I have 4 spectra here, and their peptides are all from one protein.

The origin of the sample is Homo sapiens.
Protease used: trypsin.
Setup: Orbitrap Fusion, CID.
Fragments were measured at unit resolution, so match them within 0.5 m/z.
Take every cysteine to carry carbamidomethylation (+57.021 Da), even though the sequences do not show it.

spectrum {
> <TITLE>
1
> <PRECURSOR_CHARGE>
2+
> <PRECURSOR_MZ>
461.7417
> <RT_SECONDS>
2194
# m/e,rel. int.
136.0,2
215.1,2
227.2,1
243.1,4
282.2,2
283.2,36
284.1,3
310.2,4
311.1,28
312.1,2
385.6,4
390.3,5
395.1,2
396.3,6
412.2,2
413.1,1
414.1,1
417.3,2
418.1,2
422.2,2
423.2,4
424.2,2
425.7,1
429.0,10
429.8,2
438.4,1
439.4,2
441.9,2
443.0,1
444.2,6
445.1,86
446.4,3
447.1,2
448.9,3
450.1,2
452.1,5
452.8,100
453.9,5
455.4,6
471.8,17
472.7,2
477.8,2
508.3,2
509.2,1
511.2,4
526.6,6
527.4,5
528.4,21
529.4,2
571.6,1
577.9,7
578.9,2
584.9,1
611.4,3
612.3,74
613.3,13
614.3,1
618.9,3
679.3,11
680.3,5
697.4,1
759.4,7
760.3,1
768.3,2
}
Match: YFTDAGLK[Label:13C(6)15N(2)]
Match confidence: confident
Alternatives: none
Fragment assignments:
- 283.2: a2
- 311.1: b2
- 396.3: y4
- 452.8: p-18(2+)
- 511.2: y5
- 612.3: y6
- 613.3: y6 13C
- 759.4: y7
- 760.3: y7 13C

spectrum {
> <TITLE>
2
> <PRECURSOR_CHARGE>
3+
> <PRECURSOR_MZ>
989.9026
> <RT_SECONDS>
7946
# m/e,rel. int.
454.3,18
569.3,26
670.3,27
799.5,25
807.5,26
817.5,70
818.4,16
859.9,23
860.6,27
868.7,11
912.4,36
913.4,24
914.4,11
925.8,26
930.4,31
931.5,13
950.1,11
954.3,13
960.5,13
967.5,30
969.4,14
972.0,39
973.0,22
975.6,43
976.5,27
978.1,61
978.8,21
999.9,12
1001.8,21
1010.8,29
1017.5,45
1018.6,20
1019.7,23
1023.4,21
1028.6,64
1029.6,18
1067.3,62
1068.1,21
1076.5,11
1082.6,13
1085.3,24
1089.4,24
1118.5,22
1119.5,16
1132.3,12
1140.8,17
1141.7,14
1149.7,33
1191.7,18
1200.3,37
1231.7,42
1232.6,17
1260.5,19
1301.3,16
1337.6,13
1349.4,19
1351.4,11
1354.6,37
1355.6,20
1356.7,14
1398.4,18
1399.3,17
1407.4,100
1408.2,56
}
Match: LAMLSGILLGNGTLPATILTSLFTDSLVK[Label:13C(6)15N(2)]
Match confidence: confident
Alternatives: none
Fragment assignments:
- 454.3: y4
- 569.3: y5
- 670.3: y6
- 799.5: b8
- 807.5: y15(2+)
- 817.5: y7
- 818.4: y7 13C
- 859.9: b18-18(2+)
- 912.4: b9
- 930.4: y8
- 931.5: y8 13C
- 969.4: b10
- 999.9: y19(2+)
- 1017.5: y9
- 1018.6: y9 13C
- 1019.7: b21(2+) or y20-18(2+)
- 1028.6: y20(2+)
- 1067.3: b22-18(2+)
- 1085.3: y21(2+)
- 1118.5: y10
- 1119.5: y10 13C
- 1149.7: b23(2+)
- 1200.3: b24(2+)
- 1231.7: y11
- 1232.6: y11 13C
- 1301.3: b26(2+)
- 1354.6: b14
- 1355.6: b14 13C
- 1398.4: b28-18(2+)
- 1407.4: b28(2+)

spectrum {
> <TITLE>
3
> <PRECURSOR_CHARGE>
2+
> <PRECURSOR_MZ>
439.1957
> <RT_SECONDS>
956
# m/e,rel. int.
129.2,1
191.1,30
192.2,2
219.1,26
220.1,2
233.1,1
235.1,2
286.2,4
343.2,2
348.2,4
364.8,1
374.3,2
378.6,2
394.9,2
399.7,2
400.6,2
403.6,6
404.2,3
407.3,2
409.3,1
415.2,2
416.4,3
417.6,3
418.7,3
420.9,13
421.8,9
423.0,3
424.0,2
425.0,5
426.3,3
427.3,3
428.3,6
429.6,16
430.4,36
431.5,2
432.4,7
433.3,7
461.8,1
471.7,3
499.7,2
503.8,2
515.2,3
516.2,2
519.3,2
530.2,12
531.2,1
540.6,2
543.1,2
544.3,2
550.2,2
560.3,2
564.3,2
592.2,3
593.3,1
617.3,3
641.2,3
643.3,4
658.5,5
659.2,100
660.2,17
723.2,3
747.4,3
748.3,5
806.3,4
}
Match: AFEDEMK[Label:13C(6)15N(2)]
Match confidence: confident
Alternatives: none
Fragment assignments:
- 191.1: a2
- 219.1: b2
- 286.2: y2
- 348.2: b3
- 430.4: p-18(2+)
- 530.2: y4
- 531.2: y4 13C
- 592.2: b5
- 641.2: y5-18
- 659.2: y5
- 660.2: y5 13C
- 723.2: b6
- 806.3: y6

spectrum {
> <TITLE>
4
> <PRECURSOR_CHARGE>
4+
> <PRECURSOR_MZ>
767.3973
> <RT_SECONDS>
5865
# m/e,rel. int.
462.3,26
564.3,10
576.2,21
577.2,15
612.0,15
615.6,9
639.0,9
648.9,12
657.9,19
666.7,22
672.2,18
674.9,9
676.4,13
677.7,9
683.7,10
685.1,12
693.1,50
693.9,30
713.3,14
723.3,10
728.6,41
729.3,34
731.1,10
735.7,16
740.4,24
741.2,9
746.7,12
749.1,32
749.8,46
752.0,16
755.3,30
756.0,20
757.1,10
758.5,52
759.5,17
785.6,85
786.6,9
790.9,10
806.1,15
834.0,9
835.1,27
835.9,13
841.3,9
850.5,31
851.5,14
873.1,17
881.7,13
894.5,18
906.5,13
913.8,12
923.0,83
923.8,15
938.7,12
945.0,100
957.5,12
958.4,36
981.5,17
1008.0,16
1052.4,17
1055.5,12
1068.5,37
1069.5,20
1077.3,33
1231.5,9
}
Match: YADTLFDILVAGSMLAPGGTR[Label:13C(6)15N(4)]IDDGDK[Label:13C(6)15N(2)]TK[Label:13C(6)15N(2)]
Match confidence: confident
Alternatives: none
Fragment assignments:
- 564.3: y5 or b5
- 728.6: y14(2+)
- 749.8: b14(2+)
- 785.6: y15(2+)
- 806.1: b15(2+)
- 894.5: y17(2+)
- 923.0: y18(2+)
- 945.0: y27(3+)
- 958.4: y19(2+)
- 1008.0: y20(2+)
- 1052.4: b9
- 1231.5: y11

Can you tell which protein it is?
eIF5-mimic protein 1 (BZW2, Q9Y6E2).

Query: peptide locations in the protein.
YADTLFDILVAGSMLAPGGTRIDDGDKTK (64-92), AFEDEMK (128-134), LAMLSGILLGNGTLPATILTSLFTDSLVK (151-179), YFTDAGLK (233-240).

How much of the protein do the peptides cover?
Sequence coverage is 17% (73 of 419 residues).